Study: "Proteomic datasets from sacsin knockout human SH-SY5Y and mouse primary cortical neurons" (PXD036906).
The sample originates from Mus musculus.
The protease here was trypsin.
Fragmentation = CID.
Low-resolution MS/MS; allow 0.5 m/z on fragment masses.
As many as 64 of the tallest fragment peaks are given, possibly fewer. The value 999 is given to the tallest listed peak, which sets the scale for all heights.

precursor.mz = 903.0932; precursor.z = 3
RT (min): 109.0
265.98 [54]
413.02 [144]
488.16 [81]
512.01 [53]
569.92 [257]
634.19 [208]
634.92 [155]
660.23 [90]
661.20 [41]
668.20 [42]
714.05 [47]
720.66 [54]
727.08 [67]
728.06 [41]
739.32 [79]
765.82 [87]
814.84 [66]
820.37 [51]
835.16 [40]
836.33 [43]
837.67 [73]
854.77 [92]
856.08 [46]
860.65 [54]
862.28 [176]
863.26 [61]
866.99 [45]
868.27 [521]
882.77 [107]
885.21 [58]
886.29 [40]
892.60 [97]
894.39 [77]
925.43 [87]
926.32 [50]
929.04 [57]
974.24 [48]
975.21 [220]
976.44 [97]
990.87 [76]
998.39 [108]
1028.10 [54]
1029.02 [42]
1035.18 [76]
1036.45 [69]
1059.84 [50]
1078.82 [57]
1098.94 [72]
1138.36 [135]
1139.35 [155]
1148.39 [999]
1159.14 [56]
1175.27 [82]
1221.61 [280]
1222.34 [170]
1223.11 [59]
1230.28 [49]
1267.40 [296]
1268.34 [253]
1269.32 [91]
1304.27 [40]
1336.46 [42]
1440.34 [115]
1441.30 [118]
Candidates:
1) (+229.16)-FVAISDLYEPIDDGSESQVFC(+57.02)S [almost certain]
PTMs: a TMT 6/10/11-plex tag on the N-terminus and carbamidomethylation on C21
Elemental formula: C117[13C]4H180N25[15N]O42S
Backbone bonds with an ion: 13 of 21
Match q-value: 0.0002
Peptide ends: one end was not made by the enzyme
Order not shown by the fragments: F1-I4, S5-D6, P10-I11, S17-Q18, C21-S22
What each peak is: 265.98 y2, 413.02 y3, 488.16 b7²⁺, 512.01 y4, 634.19 b9²⁺, 660.23 b4, 661.20 b4 isotope, 727.08 y6, 728.06 y6 isotope, 739.32 b11²⁺, 854.77 b13²⁺, 856.08 y7, 862.28 b6, 863.26 b6 isotope, 882.77 b14²⁺, 975.21 b7, 990.87 b16²⁺, 1138.36 b8, 1139.35 b19-H2O²⁺ or b19-NH3²⁺, 1148.39 b19²⁺, 1221.61 b20²⁺, 1230.28 y11, 1267.40 b9, 1268.34 b9 isotope, 1440.34 y13, 1441.30 y13 isotope